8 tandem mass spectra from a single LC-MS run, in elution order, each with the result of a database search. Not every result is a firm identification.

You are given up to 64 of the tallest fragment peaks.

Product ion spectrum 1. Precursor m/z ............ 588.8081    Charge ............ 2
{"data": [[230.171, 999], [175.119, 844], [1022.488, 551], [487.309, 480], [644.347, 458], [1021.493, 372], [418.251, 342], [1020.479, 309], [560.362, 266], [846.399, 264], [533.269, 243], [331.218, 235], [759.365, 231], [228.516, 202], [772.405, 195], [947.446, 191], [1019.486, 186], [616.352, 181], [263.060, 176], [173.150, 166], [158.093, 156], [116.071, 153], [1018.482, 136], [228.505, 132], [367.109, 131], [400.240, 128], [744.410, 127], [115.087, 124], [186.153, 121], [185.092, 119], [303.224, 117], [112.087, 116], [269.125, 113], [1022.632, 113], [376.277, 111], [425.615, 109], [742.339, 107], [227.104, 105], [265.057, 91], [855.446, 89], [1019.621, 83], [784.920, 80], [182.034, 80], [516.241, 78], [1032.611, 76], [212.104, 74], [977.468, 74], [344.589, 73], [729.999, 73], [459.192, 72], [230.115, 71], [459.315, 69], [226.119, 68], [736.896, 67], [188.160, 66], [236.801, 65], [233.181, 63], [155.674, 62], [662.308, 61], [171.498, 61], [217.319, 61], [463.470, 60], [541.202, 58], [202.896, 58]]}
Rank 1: [+229.1629]-TSPEQTER [high, 99%]
Modifications: a TMT 6/10/11-plex tag on the N-terminus | Calculated mass: 1175.5985 Da | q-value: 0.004 | Protein's organism: Saccharomyces cerevisiae | Neutral mass: 1175.602 Da
Annotated peaks: immonium R-NH3 at 112.087 | y1-NH3+ at 158.093 | y1+ at 175.119 | whole tag at 230.171 | a1+ at 303.224 | b1+ at 331.218 | b2-H2O+ at 400.240 | b2+ at 418.251 | a3+ at 487.309 | y4-NH3+ at 516.241 | y4+ at 533.269 | a4+ at 616.352 | b4+ at 644.347 | y5+ at 662.308 | y6-NH3+ at 742.339 | a5+ at 744.410 | y6+ at 759.365 | b5+ at 772.405 | y7+ at 846.399 | b6-H2O+ at 855.446

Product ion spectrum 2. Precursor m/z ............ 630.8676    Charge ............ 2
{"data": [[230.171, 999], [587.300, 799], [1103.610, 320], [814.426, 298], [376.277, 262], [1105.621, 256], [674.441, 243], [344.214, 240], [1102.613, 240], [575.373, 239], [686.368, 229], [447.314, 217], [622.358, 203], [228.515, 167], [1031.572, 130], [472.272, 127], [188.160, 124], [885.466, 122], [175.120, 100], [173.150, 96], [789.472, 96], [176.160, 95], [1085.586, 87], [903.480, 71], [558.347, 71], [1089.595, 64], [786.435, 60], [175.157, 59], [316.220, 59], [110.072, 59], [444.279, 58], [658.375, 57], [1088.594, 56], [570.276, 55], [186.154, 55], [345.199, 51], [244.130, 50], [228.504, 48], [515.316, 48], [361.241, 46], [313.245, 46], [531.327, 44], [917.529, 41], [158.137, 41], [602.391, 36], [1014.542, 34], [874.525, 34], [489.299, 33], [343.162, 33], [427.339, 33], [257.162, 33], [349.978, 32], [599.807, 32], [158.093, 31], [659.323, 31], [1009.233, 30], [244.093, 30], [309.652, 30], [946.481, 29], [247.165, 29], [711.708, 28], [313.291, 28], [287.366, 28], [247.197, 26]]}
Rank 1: [+229.1629]-NQDVQAK[+229.1629] [high, 99%]
Modifications: a TMT 6/10/11-plex tag on the N-terminus and a TMT 6/10/11-plex tag on K7 | Calculated mass: 1259.7239 Da | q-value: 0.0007 | Protein's organism: Saccharomyces cerevisiae | Neutral mass: 1259.721 Da
Annotated peaks: whole tag at 230.171 | internal-QD at 244.093 | a1+ at 316.220 | internal-QDV at 343.162 | b1+ at 344.214 | y1+ at 376.277 | a2+ at 444.279 | y2+ at 447.314 | b2+ at 472.272 | y3-NH3+ at 558.347 | b3-NH3+ at 570.276 | y3+ at 575.373 | b3+ at 587.300 | prec-NH3++ at 622.358 | a4+ at 658.375 | y4+ at 674.441 | b4+ at 686.368 | a5+ at 786.435 | y5+ at 789.472 | b5+ at 814.426 | b6+ at 885.466 | y6+ at 917.529

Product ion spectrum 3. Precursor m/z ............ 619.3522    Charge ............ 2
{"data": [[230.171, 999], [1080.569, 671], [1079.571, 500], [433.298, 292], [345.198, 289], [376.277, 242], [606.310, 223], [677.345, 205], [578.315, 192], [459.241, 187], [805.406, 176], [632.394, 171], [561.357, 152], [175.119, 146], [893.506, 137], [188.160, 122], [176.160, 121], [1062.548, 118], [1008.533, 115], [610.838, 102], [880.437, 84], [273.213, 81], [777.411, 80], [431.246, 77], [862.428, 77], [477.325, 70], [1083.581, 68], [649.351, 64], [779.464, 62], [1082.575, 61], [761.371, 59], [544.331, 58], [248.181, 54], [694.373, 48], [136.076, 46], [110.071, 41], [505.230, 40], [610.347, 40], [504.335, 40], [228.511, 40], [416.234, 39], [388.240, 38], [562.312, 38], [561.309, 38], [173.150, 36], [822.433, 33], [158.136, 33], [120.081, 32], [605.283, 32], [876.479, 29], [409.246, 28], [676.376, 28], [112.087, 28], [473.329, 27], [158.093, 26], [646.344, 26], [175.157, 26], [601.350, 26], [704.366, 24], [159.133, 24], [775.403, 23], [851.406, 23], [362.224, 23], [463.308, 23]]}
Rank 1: [+229.1629]-DNFAQGK[+229.1629] [high, 99%]
Modifications: a TMT 6/10/11-plex tag on the N-terminus and a TMT 6/10/11-plex tag on K7 | Calculated mass: 1236.6868 Da | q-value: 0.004 | Protein's organism: Saccharomyces cerevisiae | Neutral mass: 1236.690 Da
Annotated peaks: immonium F at 120.081 | whole tag at 230.171 | b1+ at 345.198 | y1+ at 376.277 | a2+ at 431.246 | y2+ at 433.298 | b2+ at 459.241 | y3-NH3+ at 544.331 | y3+ at 561.357 | a3+ at 578.315 | b3+ at 606.310 | prec-H2O++ at 610.347 | prec-NH3++ at 610.838 | y4+ at 632.394 | a4+ at 649.351 | b4+ at 677.345 | a5+ at 777.411 | y5+ at 779.464 | b5+ at 805.406 | b6+ at 862.428 | y6-NH3+ at 876.479 | y6+ at 893.506

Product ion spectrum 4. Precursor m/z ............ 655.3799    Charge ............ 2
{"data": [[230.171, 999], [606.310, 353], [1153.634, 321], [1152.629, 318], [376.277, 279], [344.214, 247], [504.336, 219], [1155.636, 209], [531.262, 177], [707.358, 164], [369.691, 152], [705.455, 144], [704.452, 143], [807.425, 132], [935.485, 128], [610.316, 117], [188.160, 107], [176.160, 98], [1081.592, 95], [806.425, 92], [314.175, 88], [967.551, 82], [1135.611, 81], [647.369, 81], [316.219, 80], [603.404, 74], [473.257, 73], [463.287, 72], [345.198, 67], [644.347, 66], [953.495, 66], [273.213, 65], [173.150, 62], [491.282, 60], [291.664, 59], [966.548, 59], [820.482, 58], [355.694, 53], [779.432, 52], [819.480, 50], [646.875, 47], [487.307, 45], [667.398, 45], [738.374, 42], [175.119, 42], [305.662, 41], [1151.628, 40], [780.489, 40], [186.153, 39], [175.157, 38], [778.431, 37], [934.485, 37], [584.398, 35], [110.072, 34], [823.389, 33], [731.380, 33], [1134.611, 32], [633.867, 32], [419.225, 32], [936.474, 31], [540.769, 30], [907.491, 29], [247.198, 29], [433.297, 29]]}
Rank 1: [+229.1629]-NFDTVQK[+229.1629] [high, 99%]
Modifications: a TMT 6/10/11-plex tag on the N-terminus and a TMT 6/10/11-plex tag on K7 | Calculated mass: 1308.7443 Da | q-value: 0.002 | Protein's organism: Saccharomyces cerevisiae | Neutral mass: 1308.745 Da
Annotated peaks: whole tag at 230.171 | a1+ at 316.219 | b1+ at 344.214 | y1+ at 376.277 | a2+ at 463.287 | y2-NH3+ at 487.307 | b2+ at 491.282 | y2+ at 504.336 | y3+ at 603.404 | b3+ at 606.310 | y4+ at 704.452 | b4+ at 707.358 | a5+ at 778.431 | b5+ at 806.425 | y5+ at 819.480 | b6+ at 934.485 | y6+ at 966.548

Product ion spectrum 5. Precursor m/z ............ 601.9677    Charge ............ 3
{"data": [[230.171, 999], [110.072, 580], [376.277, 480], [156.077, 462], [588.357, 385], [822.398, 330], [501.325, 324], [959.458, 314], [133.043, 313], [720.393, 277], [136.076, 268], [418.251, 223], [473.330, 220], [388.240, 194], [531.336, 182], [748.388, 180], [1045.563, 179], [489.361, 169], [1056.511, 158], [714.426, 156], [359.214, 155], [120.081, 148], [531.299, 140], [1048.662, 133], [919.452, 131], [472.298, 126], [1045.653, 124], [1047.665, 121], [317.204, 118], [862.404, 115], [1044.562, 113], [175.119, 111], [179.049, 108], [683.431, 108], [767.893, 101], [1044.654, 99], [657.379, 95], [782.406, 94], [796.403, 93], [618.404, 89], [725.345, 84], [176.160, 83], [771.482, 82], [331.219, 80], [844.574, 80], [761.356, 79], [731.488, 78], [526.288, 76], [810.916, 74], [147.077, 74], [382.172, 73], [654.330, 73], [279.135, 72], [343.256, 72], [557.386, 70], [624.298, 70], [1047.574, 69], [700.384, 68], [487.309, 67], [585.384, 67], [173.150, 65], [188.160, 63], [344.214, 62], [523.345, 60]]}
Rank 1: [+229.1629]-STLGC[+57.0215]PPTIEIGGGGH + a sodium ion in place of a proton (+21.982 Da) (site open) [fairly high, 90%]
Protein's organism: Saccharomyces cerevisiae | Neutral mass: 1802.881 Da
Annotated peaks: immonium H at 110.072 | immonium C(cam) at 133.043 | y1+ at 156.077 | whole tag at 230.171 | b1+ at 317.204 | b2+ at 418.251 | b3+ at 531.336 | b4+ at 588.357 | a5+ at 720.393 | b5+ at 748.388 | y8+ at 761.356 | y9+ at 862.404 | y10+ at 959.458 | y11+ at 1056.511

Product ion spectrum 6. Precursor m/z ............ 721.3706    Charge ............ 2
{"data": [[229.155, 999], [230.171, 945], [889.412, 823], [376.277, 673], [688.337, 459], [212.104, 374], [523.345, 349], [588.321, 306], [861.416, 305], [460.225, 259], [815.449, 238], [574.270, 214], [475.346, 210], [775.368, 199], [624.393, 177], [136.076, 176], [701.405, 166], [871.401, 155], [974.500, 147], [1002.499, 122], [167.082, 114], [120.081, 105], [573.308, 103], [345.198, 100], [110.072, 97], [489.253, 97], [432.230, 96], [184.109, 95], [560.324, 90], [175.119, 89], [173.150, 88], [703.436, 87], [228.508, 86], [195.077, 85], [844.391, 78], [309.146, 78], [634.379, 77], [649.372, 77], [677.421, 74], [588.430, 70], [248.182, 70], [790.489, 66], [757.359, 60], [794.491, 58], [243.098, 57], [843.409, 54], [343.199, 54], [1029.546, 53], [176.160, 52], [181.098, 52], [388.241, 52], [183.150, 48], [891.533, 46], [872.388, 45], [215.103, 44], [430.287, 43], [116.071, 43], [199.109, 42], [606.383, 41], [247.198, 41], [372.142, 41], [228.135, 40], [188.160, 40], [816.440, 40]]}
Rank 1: [+229.1629]-DDIDSNIPNPL [high, 99%]
Modifications: a TMT 6/10/11-plex tag on the N-terminus | Calculated mass: 1440.7299 Da | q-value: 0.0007 | Protein's organism: Saccharomyces cerevisiae | Neutral mass: 1440.727 Da
Annotated peaks: y2+ at 229.155 | whole tag at 230.171 | y3+ at 343.199 | b1+ at 345.198 | a2+ at 432.230 | b2+ at 460.225 | b3+ at 573.308 | b4+ at 688.337 | b5-H2O+ at 757.359 | b5+ at 775.368 | a6+ at 861.416 | b6-H2O+ at 871.401 | b6-NH3+ at 872.388 | b6+ at 889.412 | a7+ at 974.500 | b7+ at 1002.499

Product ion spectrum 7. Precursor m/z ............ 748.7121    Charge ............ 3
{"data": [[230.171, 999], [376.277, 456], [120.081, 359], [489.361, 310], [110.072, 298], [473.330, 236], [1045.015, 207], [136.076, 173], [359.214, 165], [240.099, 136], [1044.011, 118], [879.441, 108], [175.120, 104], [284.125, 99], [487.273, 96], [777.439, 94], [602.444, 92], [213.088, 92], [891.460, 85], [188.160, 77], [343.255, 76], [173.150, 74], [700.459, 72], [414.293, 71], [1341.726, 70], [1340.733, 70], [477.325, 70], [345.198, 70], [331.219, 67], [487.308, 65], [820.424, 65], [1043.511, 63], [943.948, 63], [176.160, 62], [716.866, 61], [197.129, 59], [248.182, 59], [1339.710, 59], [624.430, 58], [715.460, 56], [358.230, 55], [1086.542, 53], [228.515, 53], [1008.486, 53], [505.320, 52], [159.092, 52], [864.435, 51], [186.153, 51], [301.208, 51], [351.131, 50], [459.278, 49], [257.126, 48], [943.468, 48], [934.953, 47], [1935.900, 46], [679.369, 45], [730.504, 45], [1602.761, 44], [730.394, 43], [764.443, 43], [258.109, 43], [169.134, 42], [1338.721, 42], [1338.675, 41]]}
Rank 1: [+229.1629]-EQPTC[+57.0215]SLITGENWTK[+229.1629] + a sodium ion in place of a proton (+21.982 Da) (site open) [low, 40%]
Neutral mass: 2243.114 Da
Annotated peaks: immonium W at 159.092 | whole tag at 230.171 | a1+ at 331.219 | b1+ at 359.214 | y1+ at 376.277 | a2+ at 459.278 | y2+ at 477.325 | b2+ at 487.273 | y13++ at 879.441 | y14-NH3++ at 934.953 | y14++ at 943.468 | y7+ at 1086.542

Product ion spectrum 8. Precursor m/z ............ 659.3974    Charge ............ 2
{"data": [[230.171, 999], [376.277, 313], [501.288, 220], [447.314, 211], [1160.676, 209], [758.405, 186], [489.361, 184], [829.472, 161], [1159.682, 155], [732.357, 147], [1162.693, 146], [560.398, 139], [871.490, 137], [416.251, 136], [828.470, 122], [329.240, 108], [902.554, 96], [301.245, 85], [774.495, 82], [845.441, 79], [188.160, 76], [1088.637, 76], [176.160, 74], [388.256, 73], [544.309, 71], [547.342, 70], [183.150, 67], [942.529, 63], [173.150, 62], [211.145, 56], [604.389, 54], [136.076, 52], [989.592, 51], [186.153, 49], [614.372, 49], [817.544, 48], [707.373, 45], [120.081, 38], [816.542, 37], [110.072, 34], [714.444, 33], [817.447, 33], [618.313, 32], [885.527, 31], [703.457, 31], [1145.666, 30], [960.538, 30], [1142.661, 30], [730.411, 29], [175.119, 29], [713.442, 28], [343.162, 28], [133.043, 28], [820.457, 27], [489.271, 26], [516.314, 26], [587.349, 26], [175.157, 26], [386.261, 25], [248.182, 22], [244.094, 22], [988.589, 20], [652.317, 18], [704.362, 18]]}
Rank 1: [+229.1629]-WQDVIAK[+229.1629] [fairly high, 95%]
Modifications: a TMT 6/10/11-plex tag on the N-terminus and a TMT 6/10/11-plex tag on K7 | Calculated mass: 1316.7858 Da | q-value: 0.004 | Protein's organism: Saccharomyces cerevisiae | Neutral mass: 1316.780 Da
Annotated peaks: whole tag at 230.171 | internal-QDV at 343.162 | y1+ at 376.277 | a1+ at 388.256 | b1+ at 416.251 | y2+ at 447.314 | a2+ at 516.314 | b2+ at 544.309 | y3+ at 560.398 | a4+ at 730.411 | b4+ at 758.405 | y5+ at 774.495 | b5+ at 871.490 | y6-NH3+ at 885.527 | y6+ at 902.554 | b6+ at 942.529

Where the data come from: Taxonomy: Saccharomyces cerevisiae. For digestion, trypsin was used. Instrument = Q Exactive.